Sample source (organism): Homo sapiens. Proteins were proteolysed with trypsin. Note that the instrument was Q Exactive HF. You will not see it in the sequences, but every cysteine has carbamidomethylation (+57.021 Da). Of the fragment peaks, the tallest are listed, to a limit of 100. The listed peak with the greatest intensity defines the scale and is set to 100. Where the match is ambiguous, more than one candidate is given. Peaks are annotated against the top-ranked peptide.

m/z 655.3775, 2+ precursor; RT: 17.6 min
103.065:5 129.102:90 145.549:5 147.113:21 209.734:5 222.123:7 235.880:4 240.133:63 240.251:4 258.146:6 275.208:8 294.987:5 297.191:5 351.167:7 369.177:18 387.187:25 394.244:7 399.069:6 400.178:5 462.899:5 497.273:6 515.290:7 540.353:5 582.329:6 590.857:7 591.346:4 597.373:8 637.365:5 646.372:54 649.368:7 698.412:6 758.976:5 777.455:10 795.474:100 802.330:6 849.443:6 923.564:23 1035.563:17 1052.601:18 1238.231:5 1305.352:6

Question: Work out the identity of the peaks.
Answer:
- y1, 147.11
- y2, 275.21
- y5, 540.35
- y6, 597.37
- y7, 698.41
- y8, 795.47
- y9, 923.56
- y10, 1052.60
- y11^2+, 590.86
- b2, 258.15
- b3, 387.19
- b4, 515.29
- b10, 1035.56
- b11^2+, 582.33
- y1-H2O, 129.10
- y8-H2O, 777.46
- b2-H2O, 240.13
- b3-H2O, 369.18
- b4-H2O, 497.27
- b8-H2O, 849.44
- precursor-H2O^2+, 646.37
- int PAK, 297.19
- int PPAK, 394.24

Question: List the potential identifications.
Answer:
#1 EKEKPTGPPAKK: 0.99

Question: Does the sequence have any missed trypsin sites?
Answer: 2 missed: after K2 and K11.

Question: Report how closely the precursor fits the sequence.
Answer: Error +0.2 ppm vs. calculated m/z 655.3774.